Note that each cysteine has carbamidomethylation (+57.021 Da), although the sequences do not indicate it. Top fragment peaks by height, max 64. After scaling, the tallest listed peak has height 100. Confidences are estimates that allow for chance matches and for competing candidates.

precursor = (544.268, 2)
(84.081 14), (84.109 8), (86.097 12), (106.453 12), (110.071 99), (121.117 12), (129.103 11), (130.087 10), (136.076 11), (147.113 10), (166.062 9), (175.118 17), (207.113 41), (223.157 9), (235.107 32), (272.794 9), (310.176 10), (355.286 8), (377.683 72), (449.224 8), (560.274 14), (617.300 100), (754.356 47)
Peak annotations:
- 175.118: y1 +R
- 560.274: y5
- 617.300: y6 +G
- 754.356: y7 +H
- 377.683: y7^2+
- 235.107: b2 +SF
- 207.113: a2
- 110.071: H immonium
Peptide candidates: {"SFVHGGAQER": "high, 99%"}
PTMs: none
Molecular formula: C46H70N16O15
Calculated mass: 1086.5207 Da
Explained intensity: 74%
Neutral mass: 1086.521 Da
Stretches of unproven order: S1-F2, G6-E9

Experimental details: Conditions of this sample: organism: human gut metagenome; material: feces. Proteins were proteolysed with trypsin. Instrument used: Q Exactive HF.